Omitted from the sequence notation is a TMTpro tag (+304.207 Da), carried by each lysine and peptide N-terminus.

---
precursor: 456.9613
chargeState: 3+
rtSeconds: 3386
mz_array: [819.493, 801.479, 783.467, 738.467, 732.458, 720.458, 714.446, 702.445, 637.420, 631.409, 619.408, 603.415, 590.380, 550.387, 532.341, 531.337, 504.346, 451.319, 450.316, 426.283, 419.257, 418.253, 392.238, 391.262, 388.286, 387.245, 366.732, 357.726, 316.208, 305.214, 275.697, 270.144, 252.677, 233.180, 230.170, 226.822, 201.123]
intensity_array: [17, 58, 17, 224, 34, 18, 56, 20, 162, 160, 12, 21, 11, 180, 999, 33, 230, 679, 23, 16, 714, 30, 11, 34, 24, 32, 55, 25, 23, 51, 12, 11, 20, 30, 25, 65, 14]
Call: NIVTSVK
Confidence: 99%
Modifications: only the fixed ones; Chemical formula: C49[13C]14H111N11[15N]4O17; Calculated mass: 1367.8633 Da; Precursor mass error: -0.9 ppm; Explained intensity: 89%; Bond coverage: 6 of 6; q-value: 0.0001; Protein: Methyl-accepting chemotaxis protein (mcp, Q6MNZ1); Residues: 528-534
Peak annotations: 201.123 is internal-VT, 275.697 is y2^2, 305.214 is intact tag, 391.262 is a1, 419.257 is b1, 451.319 is y1, 504.346 is a2, 532.341 is b2, 550.387 is y2, 603.415 is a3, 619.408 is y3-H2O, 631.409 is b3, 637.420 is y3, 714.446 is b4-H2O, 720.458 is y4-H2O, 732.458 is b4, 738.467 is y4, 801.479 is b5-H2O, 819.493 is b5

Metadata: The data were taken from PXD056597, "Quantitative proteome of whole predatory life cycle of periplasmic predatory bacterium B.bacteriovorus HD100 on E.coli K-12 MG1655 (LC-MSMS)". Material from Bdellovibrio bacteriovorus HD100 was analysed. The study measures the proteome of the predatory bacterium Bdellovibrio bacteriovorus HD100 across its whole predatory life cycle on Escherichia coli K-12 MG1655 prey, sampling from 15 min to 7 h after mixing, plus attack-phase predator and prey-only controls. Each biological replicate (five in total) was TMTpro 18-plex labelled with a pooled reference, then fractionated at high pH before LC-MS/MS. The sample: strain: HD100 and K-12 MG1655; material: cell pellet; genotype: wild type; medium: Ca/HEPES buffer. Digestion protease: trypsin. The instrument used was Orbitrap Fusion Lumos.